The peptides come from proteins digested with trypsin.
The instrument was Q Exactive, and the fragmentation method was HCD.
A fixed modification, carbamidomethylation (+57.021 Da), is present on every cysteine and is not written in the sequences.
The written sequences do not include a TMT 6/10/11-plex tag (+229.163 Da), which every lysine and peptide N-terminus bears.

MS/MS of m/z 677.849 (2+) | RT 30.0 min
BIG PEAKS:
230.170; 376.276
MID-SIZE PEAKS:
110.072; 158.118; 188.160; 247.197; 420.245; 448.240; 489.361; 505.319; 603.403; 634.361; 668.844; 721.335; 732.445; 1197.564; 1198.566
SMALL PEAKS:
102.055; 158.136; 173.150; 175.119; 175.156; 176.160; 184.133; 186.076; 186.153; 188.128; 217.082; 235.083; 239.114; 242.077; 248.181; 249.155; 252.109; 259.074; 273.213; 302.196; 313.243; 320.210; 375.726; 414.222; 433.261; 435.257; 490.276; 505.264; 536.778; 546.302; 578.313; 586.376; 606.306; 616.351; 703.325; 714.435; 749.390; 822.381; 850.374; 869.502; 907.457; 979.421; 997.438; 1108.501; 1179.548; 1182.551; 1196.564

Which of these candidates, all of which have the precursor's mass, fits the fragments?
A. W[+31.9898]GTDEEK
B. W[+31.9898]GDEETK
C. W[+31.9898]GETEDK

Best fit: A

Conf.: probable, 90%
Peak annotations:
230.170 cleaved tag
376.276 y1
721.335 b4
634.361 y3
505.319 y2
448.240 b1
668.844 parent-H2O^2
420.245 a1
907.457 y6
979.421 b6
606.306 b3
850.374 b5
505.264 b2
616.351 y3-H2O
578.313 a3
703.325 b4-H2O
749.390 y4
102.055 immonium E
822.381 a5